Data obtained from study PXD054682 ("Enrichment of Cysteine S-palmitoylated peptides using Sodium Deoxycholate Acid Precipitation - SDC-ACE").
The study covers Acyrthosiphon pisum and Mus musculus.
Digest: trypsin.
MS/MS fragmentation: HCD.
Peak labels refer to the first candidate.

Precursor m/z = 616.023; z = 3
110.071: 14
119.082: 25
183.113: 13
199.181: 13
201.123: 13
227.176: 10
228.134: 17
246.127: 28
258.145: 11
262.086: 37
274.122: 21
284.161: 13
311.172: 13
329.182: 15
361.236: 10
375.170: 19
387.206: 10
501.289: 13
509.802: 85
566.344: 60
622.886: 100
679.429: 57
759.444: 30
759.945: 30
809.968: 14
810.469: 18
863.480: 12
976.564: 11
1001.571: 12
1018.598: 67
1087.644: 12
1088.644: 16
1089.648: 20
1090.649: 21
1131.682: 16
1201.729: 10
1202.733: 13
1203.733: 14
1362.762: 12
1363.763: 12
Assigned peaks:
- y3 2+, 361.236
- y6, 1018.598
- y6 2+, 509.802
- y7, 1131.682
- y7 2+, 566.344
- y8 2+, 622.886
- y9 2+, 679.429
- y10 2+, 759.444
- y11 2+, 809.968
- b3, 228.134
- b4, 329.182
- y6-NH3, 1001.571
- y6-NH3 2+, 501.289
- b4-H2O, 311.172
- internal VT-H2O, 183.113
- internal II-CO, 199.181
- internal VT, 201.123
- internal II, 227.176
- internal C[+57.0215]I-CO, 246.127
- internal GVT, 258.145
- internal TC[+57.0215], 262.086
- internal C[+57.0215]I, 274.122
- internal TC[+57.0215]I, 375.170
- internal C[+57.0215]II, 387.206
- y10 2+ isotope, 759.945
- y11 2+ isotope, 810.469
Best hit: AGVTC[+57.0215]IILPAENRK[+304.2071]
Estimated confidence: very strong, 99%
PTMs: carbamidomethylation on C5 and a TMTpro tag on K14
Theoretical neutral mass: 1845.0467 Da
Species: Mus musculus
Neutral mass: 1845.047 Da
Residues whose order the peaks leave open: A1-V3, P9-E11, N12-K14